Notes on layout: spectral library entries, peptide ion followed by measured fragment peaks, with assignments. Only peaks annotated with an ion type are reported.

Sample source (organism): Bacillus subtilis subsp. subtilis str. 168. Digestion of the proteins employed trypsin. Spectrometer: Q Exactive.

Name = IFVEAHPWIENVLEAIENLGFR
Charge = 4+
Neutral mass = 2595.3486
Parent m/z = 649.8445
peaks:
* 102.06 = 200 (immonium E)
* 110.07 = 61 (immonium H)
* 120.08 = 566 (immonium F)
* 157.13 = 168 (int(AI-CO))
* 158.09 = 63 (y1-NH3+)
* 173.09 = 31 (int(EA-CO))
* 175.12 = 231 (y1+)
* 183.08 = 28 (int(EA-H2O))
* 185.13 = 49 (int(AI))
* 185.17 = 32 (int(VL-CO))
* 201.09 = 52 (int(EA))
* 213.16 = 44 (int(VL))
* 215.14 = 131 (int(IE-CO))
* 226.08 = 115 (int(EN-H2O))
* 229.12 = 27 (int(VE))
* 233.16 = 676 (a2+)
* 243.13 = 333 (int(IE))
* 244.09 = 143 (int(EN))
* 261.16 = 513 (b2+)
* 284.14 = 47 (int(PW))
* 314.17 = 77 (int(LEA))
* 322.19 = 120 (y2+)
* 357.18 = 60 (int(IEN))
* 360.23 = 49 (b3+)
* 362.18 = 54 (y3-NH3+)
* 379.21 = 548 (y3+)
* 437.21 = 46 (int(VEAH))
* 492.29 = 202 (y4+)
* 560.31 = 23 (b5+)
* 589.31 = 45 (y5-NH3+)
* 606.34 = 623 (y5+)
* 611.81 = 49 (b10++)
* 640.31 = 38 (int(PWIEN))
* 697.37 = 160 (b6+)
* 717.36 = 66 (y6-H2O+)
* 735.38 = 999 (y6+)
* 848.46 = 489 (y7+)
* 919.50 = 505 (y8+)
* 980.50 = 109 (b8+)
* 1030.53 = 149 (y9-H2O+)
* 1048.54 = 686 (y9+)
* 1093.58 = 147 (b9+)
* 1161.62 = 93 (y10+)
* 1222.63 = 132 (b10+)
* 1336.67 = 735 (b11+)
* 1435.73 = 494 (b12+)
Confidence in the match: high, 99%

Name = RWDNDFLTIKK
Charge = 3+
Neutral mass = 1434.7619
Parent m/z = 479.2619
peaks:
* 112.09 = 18 (immonium R-NH3)
* 120.08 = 999 (immonium F)
* 129.10 = 613 (y1-H2O+)
* 130.09 = 67 (y1-NH3+)
* 147.11 = 113 (y1+)
* 187.14 = 92 (int(LT-CO))
* 197.13 = 18 (int(LT-H2O))
* 215.14 = 62 (int(LT))
* 230.08 = 17 (int(DN))
* 242.19 = 76 (int(IK))
* 257.20 = 54 (y2-H2O+)
* 275.21 = 242 (y2+)
* 315.19 = 17 (a2+)
* 343.19 = 58 (b2+)
* 343.23 = 12 (int(TIK))
* 362.21 = 11 (int(FLT))
* 388.29 = 64 (y3+)
* 458.21 = 129 (b3+)
* 471.33 = 12 (y4-H2O+)
* 489.34 = 250 (y4+)
* 572.26 = 129 (b4+)
* 584.41 = 23 (y5-H2O+)
* 602.42 = 160 (y5+)
* 670.25 = 44 (b5-NH3+)
* 687.28 = 578 (b5+)
* 806.36 = 17 (a6+)
* 817.33 = 14 (b6-NH3+)
* 834.35 = 185 (b6+)
Confidence in the match: high, 99%

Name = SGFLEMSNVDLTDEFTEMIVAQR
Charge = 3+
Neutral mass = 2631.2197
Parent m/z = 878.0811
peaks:
* 120.08 = 999 (immonium F)
* 143.12 = 84 (int(VA-CO))
* 171.11 = 75 (int(VA))
* 175.12 = 354 (y1+)
* 185.16 = 141 (int(IV-CO))
* 213.16 = 70 (int(IV))
* 217.08 = 122 (int(TD))
* 292.13 = 271 (b3+)
* 303.18 = 74 (y2+)
* 357.19 = 74 (y3-NH3+)
* 374.21 = 360 (y3+)
* 405.21 = 79 (b4+)
* 473.28 = 465 (y4+)
* 534.25 = 81 (b5+)
* 586.36 = 165 (y5+)
* 717.41 = 313 (y6+)
* 846.45 = 162 (y7+)
* 947.49 = 314 (y8+)
* 1094.55 = 178 (y9+)
* 1338.63 = 78 (y11+)
Confidence in the match: high, 99%

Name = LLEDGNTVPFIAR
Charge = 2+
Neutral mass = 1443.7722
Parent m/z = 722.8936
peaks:
* 102.06 = 62 (immonium E)
* 120.08 = 93 (immonium F)
* 175.12 = 194 (y1+)
* 199.18 = 932 (a2+)
* 227.18 = 468 (b2+)
* 246.16 = 87 (y2+)
* 603.36 = 999 (y5+)
* 702.44 = 79 (y6+)
* 803.47 = 141 (y7+)
* 917.52 = 56 (y8+)
* 974.54 = 294 (y9+)
* 1089.57 = 245 (y10+)
* 1218.61 = 385 (y11+)
Confidence in the match: high, 99%